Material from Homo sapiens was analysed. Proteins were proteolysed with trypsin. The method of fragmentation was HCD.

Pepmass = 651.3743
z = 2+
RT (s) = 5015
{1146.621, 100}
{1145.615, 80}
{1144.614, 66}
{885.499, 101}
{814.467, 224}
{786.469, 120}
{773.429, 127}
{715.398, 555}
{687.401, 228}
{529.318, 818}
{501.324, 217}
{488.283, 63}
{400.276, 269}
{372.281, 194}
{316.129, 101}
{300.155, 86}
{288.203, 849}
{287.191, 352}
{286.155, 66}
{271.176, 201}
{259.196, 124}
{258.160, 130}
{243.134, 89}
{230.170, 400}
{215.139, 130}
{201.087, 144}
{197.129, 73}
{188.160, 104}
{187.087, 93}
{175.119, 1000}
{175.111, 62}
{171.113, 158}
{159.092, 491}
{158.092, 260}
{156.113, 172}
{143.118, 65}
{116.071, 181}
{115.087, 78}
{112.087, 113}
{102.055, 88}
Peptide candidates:
1) (+229.16)-GLEWVAEIR | 99%
Chemical formula: C57[13C]4H97N14[15N]O16
Mass error: -0.1 ppm
Matched intensity: 89%
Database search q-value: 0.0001
Residues the ladder does not order: none
Fragment assignments:
- y1, 175.119
- y2, 288.203
- y4, 488.283
- y6, 773.429
- b1, 287.191
- b2, 400.276
- b3, 529.318
- b4, 715.398
- b5, 814.467
- b6, 885.499
- y1-NH3, 158.092
- y2-NH3, 271.176
- a1, 259.196
- a2, 372.281
- a3, 501.324
- a4, 687.401
- a5, 786.469
- internal VA-CO, 143.118
- internal VA, 171.113
- internal AE, 201.087
- internal LE-CO, 215.139
- internal LE, 243.134
- internal WV-CO, 258.160
- internal WV, 286.155
- internal VAE, 300.155
- internal EW, 316.129
- immonium E, 102.055
- immonium R-NH3, 112.087
- immonium W, 159.092
- cleaved tag, 230.170